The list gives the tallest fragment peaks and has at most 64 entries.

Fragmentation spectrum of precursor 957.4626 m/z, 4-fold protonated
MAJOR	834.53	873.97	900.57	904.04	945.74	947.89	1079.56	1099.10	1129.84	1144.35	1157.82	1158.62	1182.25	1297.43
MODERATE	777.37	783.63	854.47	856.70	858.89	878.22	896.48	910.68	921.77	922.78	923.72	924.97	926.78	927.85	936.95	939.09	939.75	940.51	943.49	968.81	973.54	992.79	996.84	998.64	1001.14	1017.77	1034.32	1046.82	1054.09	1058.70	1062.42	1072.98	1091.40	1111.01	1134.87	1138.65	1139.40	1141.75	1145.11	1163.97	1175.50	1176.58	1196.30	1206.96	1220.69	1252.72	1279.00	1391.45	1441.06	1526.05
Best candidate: unidentified
Measured neutral mass: 3825.821 Da

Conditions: The biological source of the sample is Mus musculus. Experimental condition: run type: fraction series; material: brain; extract: whole proteome, in-gel tryptic digest; fraction: 9. Proteolysis: trypsin. Instrument: LTQ Orbitrap, CID. Fragment m/z values are accurate only to about 0.5.